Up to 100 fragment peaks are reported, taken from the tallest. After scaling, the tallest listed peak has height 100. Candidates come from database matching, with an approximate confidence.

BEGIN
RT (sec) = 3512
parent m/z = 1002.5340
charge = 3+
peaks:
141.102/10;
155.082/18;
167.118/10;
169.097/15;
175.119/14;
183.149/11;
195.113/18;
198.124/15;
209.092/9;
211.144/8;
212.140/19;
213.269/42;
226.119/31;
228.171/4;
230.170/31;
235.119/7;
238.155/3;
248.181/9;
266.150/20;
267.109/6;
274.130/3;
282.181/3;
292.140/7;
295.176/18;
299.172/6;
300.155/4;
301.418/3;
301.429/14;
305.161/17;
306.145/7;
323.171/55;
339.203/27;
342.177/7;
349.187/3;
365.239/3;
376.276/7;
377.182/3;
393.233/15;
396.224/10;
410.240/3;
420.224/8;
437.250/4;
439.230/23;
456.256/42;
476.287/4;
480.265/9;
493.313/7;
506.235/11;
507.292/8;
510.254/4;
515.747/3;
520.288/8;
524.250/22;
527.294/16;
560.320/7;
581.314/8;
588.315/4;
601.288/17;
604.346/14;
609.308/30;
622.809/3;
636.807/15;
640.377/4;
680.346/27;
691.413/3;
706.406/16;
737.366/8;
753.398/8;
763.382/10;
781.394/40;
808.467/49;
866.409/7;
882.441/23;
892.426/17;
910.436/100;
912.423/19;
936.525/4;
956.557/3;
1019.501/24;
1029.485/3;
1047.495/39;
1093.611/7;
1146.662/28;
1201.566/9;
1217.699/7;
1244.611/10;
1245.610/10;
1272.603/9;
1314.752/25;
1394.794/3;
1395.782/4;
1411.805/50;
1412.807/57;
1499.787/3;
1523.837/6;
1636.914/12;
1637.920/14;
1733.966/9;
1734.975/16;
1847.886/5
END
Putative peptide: [TMT6plex]-YSEATEHPGAPPQPPAPLQPALAPPSR
Confidence: almost certain
Next best: none close
Precursor error: +6.4 ppm
Bonds covered: 20 of 26
Protein: Microtubule-associated protein 6 (Map6, Q7TSJ2)
Protein positions: 33-59
Taxon: Mus musculus
Neutral mass: 3004.580 Da
Explained peaks:
910.436 → b6
1412.807 → y14 iso1
323.171 → int. PPQ
1411.805 → y14
808.467 → y8
456.256 → y4
781.394 → b5
1047.495 → b7
226.119 → int. PQ
230.170 → whole tag
609.308 → b3
1146.662 → y11
339.203 → int. PLQ
680.346 → b4
1314.752 → y13
1019.501 → a7
882.441 → a6
439.230 → y4-NH3
524.250 → b7(2+)
266.150 → int. APP
195.113 → int. PP
155.082 → int. PG
892.426 → b6-H2O
601.288 → b9(2+)
1734.975 → y17 iso1
706.406 → y14(2+)
527.294 → y5
393.233 → b1
169.097 → int. AP
636.807 → b10(2+)
198.124 → int. PQ-CO
175.119 → y1
604.346 → int. PPAPLQ
1637.920 → y16 iso1
1636.914 → y16
183.149 → int. PL-CO
141.102 → int. AP-CO
396.224 → y8-NH3(2+)
1245.610 → a10 iso1
1244.611 → a10
167.118 → int. PP-CO
763.382 → b5-H2O
1201.566 → b9
1272.603 → b10
480.265 → b2
1733.966 → y17
211.144 → int. PL
507.292 → int. PAPLQ
581.314 → a3
753.398 → a5
420.224 → int. PPQP
1217.699 → y12
235.119 → int. HP
342.177 → y3-NH3
292.140 → int. HPG
267.109 → int. EH
588.315 → int. PPQPPA
936.525 → y9
640.377 → y6
476.287 → int. PPAPL
282.181 → int. APL
410.240 → int. APLQ
365.239 → a1
1029.485 → b7-H2O

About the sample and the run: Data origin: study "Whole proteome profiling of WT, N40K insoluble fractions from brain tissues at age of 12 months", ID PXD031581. The sample comes from Mus musculus. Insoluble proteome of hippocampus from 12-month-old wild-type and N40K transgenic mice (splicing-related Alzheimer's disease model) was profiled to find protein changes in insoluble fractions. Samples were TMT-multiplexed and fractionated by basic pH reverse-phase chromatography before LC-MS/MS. Sample conditions: run type: fraction series; material: hippocampus; time: 12 months of age; extract: RIPA-insoluble fraction (8 M urea, 2% SDS); tmt mix: wild type and N40K transgenic; fraction: 35. Proteolysis was carried out with trypsin. Instrument: Q Exactive HF; fragmentation: HCD.